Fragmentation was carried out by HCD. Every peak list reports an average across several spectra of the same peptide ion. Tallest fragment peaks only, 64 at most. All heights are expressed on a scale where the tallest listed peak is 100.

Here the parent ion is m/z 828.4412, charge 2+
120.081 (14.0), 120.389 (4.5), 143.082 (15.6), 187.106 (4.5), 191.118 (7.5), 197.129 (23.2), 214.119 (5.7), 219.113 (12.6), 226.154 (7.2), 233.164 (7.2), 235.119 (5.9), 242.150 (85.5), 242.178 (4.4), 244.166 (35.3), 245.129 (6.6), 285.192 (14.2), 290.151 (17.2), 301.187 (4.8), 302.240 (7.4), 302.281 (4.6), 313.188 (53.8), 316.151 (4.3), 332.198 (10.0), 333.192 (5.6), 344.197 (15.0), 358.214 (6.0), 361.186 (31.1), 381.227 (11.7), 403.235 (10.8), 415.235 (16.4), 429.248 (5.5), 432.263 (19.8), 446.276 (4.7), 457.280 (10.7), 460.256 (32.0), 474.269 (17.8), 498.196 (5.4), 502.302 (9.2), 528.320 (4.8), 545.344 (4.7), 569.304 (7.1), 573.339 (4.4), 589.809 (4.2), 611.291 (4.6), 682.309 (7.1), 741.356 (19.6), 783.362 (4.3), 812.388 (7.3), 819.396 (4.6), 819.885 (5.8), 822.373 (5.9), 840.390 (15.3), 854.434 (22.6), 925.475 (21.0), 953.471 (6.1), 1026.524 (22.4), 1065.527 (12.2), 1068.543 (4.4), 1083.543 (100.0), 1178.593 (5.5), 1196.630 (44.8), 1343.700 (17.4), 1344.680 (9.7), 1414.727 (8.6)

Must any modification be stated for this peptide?
Yes; carbamidomethylation on D11.

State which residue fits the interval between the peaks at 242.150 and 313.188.
Measured gap 71.038 versus residue mass 71.037: a match to alanine (A).

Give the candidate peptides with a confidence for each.
AAVAFLGTAID(cam)STHPK
Conf.: 98%

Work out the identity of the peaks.
1083.543 y10 | 242.150 b3 | 313.188 b4 | 1196.630 y11 | 244.166 y2 | 460.256 b5 | 854.434 y7 | 1026.524 y9 | 925.475 y8 | 432.263 a5 | 741.356 y6 | 1343.700 y12 | 143.082 b2 | 285.192 a4 | 120.081 F immonium | 219.113 int(AF) | 1065.527 y10-H2O | 381.227 y3 | 332.198 int(AFL) | 1414.727 y13 | 191.118 int(AF-CO) | 226.154 y2-H2O | 569.304 y5 | 235.119 int(HP) | 498.196 int(D(cam)STH) | 545.344 a6 | 573.339 b6 | 589.809 y11-H2O²⁺